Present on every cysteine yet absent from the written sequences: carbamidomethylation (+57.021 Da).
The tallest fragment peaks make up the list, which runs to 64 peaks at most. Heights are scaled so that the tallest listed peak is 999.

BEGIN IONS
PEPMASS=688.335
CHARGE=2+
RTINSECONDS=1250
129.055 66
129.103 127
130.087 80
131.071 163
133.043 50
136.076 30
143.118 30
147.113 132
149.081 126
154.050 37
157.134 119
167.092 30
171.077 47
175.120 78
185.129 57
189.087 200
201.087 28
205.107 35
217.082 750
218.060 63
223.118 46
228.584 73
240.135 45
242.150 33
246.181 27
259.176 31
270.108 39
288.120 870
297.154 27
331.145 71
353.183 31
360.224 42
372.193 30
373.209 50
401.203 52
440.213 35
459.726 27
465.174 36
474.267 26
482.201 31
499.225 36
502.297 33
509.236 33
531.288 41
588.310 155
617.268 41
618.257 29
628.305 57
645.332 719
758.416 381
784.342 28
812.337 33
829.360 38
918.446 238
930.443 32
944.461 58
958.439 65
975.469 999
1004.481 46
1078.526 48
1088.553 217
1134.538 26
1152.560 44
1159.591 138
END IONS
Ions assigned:
y1 +K: 147.11
y2 +V: 246.18
y3 +N: 360.22
y4 +N: 474.27
y5 +G: 531.29
y6 +G: 588.31
y7 +G: 645.33
y8 +L: 758.42
y9 +C: 918.45
y9++: 459.73
y10 +G: 975.47
y11 +L: 1088.55
y12 +A: 1159.59
b2 +SE: 217.08
b3 +A: 288.12
b4 +L: 401.20
b6 +GC: 618.26
y1-H2O: 129.10
y1-NH3: 130.09
y7-NH3: 628.31
y10-NH3: 958.44
b3-H2O: 270.11
b5-H2O: 440.21
a2: 189.09
a4: 373.21
int. AL-CO: 157.13
int. AL: 185.13
int. EA: 201.09
int. GC: 218.06
int. ALG: 242.15
int. LGC: 331.15
imm C(cam): 133.04
Match: SEALGCLGGGNNVK - firm
Mods: only the fixed ones | Theoretical neutral mass: 1374.6562 Da | Backbone bonds with an ion: 12 of 13 | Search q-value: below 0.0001 | Precursor neutral mass: 1374.655 Da | Residues the ladder does not order: S1-E2

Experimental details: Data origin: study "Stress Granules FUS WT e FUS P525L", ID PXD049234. Species sampled: Homo sapiens. The study characterises the protein content of stress granules in a neural human cell model carrying wild-type FUS or the ALS-linked FUS P525L mutant. Stress granules induced by arsenite were immunoprecipitated through GFP-tagged G3BP1, with beads-only controls, in triplicate. The sample: material: stress granule immunoprecipitate; genotype: FUS P525L; treatment: anti-GFP pull-down (GFP-G3BP1); stress: sodium arsenite 0.5 mM. Cleavage enzyme: trypsin. MS/MS on Orbitrap Exploris 480, fragmentation by HCD.